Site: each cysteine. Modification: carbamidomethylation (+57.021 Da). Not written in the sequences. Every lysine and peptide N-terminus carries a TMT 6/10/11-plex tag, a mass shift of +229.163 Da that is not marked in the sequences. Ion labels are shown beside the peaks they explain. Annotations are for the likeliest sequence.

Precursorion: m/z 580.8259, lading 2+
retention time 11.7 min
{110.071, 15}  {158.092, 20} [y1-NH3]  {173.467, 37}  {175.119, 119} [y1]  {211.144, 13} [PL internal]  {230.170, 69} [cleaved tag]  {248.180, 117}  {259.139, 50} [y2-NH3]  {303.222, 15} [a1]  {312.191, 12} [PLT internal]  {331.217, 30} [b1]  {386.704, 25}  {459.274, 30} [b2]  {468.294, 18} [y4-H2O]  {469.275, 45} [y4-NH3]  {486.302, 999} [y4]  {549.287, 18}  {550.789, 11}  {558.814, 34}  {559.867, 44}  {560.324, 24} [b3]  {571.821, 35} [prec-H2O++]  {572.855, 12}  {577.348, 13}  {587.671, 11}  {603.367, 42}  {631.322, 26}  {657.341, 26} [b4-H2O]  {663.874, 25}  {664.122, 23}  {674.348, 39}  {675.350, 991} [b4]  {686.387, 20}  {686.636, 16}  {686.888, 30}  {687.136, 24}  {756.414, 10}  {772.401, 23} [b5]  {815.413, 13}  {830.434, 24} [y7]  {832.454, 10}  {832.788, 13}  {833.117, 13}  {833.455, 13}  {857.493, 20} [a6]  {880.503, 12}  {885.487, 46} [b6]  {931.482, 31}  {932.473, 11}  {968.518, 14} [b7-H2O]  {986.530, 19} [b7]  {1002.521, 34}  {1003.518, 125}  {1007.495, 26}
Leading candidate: TQTDPLTR
Conf.: confident
Alternatives: none in contention
Formula: C46[13C]4H86N13[15N]O17
Calculated monoisotopic mass: 1159.6400 Da
Precursor error: -2.4 ppm
Matched intensity: 75%
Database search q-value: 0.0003
Protein: E3 ubiquitin-protein ligase CHIP (CTHT_0036200, G0S7A9)

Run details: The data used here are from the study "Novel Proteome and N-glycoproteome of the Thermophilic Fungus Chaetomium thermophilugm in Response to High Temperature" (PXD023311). Biological source: Thermochaetoides thermophila. The sample: strain: CGMCC 3.17990; material: mycelium; medium: CCM medium; time: 3 days growth; temperature: 30, 50 and 55 °C mixed in one TMT set; fraction: 13. Protease: trypsin. Mass spectrometer Q Exactive Plus, fragmentation HCD.